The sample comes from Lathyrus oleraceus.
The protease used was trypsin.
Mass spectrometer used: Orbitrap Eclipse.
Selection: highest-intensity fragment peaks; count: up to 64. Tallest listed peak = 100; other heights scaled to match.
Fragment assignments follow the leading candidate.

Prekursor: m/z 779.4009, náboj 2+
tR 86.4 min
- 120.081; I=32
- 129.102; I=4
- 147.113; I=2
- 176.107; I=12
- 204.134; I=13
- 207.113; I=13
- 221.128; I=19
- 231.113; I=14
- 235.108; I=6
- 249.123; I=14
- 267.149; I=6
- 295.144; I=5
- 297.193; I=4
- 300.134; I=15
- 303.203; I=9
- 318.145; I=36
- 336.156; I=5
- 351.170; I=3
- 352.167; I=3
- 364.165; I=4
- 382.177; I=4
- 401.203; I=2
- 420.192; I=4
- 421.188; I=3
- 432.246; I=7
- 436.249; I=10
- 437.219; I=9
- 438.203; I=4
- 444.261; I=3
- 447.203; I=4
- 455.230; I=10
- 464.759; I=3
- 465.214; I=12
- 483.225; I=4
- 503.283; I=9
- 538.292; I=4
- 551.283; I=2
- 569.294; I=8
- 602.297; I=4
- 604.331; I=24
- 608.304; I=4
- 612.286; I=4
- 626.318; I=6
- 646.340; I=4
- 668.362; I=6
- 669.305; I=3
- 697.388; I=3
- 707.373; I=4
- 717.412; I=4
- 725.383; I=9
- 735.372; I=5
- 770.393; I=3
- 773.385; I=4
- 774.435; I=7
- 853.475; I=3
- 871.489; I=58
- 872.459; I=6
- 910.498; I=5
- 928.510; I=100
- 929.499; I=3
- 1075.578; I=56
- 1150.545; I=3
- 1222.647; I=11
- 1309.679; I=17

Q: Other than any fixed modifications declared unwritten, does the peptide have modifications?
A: No, there is none to report.

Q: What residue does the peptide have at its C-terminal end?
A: The residue is lysine (K).

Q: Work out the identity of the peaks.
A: 147.113 [y1 +K]; 204.134 [y2 +G]; 303.203 [y3 +V]; 432.246 [y4 +E]; 503.283 [y5 +A]; 604.331 [y6 +T]; 717.412 [y7 +I]; 774.435 [y8 +G]; 871.489 [y9 +P]; 436.249 [y9^2+]; 928.510 [y10 +G]; 464.759 [y10^2+]; 1075.578 [y11 +F]; 538.292 [y11^2+]; 1222.647 [y12 +F]; 1309.679 [y13 +S]; 249.123 [b2 +FT]; 336.156 [b3 +S]; 483.225 [b4 +F]; 129.102 [y1-H2O]; 853.475 [y9-H2O]; 910.498 [y10-H2O]; 646.340 [y13-H2O^2+]; 231.113 [b2-H2O]; 318.145 [b3-H2O]; 465.214 [b4-H2O]; 612.286 [b5-H2O]; 669.305 [b6-H2O]; 221.128 [a2]; 455.230 [a4]; 770.393 [precursor-H2O^2+]; 207.113 [int. SF-CO]; 235.108 [int. SF]; 267.149 [int. FF-CO]; 295.144 [int. FF]; 352.167 [int. FFG]; 364.165 [int. SFF-H2O]; 382.177 [int. SFF]; 401.203 [int. TAEV]; 569.294 [int. PGITAE]; 120.081 [imm. F]

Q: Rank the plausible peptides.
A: FTSFFGPGITAEVGK (almost certain)

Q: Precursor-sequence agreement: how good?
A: m/z calculated: 779.4010. Resulting error: -0.2 ppm.

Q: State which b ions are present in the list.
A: b2, b3 and b4.

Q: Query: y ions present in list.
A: y1, y2, y3, y4, y5, y6, y7, y8, y9, y10, y11, y12 and y13.

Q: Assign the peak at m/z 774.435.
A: m/z 774.435 is labelled y8, which refers to the last 8 residues (GITAEVGK), charge 1+.